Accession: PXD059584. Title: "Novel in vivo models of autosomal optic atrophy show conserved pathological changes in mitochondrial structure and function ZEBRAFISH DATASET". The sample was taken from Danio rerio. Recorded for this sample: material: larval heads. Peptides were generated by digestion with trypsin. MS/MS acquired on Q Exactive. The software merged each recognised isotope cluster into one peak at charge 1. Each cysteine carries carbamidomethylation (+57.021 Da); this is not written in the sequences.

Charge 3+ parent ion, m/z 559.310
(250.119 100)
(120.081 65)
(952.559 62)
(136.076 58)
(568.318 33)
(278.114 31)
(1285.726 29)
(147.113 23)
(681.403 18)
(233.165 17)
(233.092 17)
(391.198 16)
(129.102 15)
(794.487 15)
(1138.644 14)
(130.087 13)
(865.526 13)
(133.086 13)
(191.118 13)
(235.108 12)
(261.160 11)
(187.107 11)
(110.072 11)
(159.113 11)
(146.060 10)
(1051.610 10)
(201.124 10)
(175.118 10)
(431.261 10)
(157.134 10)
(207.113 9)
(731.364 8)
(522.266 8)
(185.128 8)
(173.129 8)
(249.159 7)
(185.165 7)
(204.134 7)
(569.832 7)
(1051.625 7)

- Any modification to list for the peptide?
  No reportable modification.

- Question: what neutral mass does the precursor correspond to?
  1674.908 Da, calculated as (m/z − 1.00728) × 3.

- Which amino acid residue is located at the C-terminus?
  It is lysine (K).

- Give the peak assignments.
  110.072 [imm(H)], 120.081 [imm(F)], 129.102 [y1-H2O], 130.087 [y1-NH3], 136.076 [imm(Y)], 147.113 [y1], 157.134 [internal-AL-CO], 159.113 [internal-SV-CO], 185.128 [internal-AL], 187.107 [internal-SV], 207.113 [internal-FS-CO], 233.165 [internal-IF-CO], 235.108 [internal-FS], 250.119 [a2], 261.160 [internal-IF], 278.114 [b2], 391.198 [b3], 431.261 [y4], 568.318 [y5], 569.832 [y11 2+], 681.403 [y6], 794.487 [y7], 865.526 [y8], 952.559 [y9], 1051.625 [y10], 1285.726 [y12]

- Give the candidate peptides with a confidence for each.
  #1 NYIFSVSALLHQGVK - 99%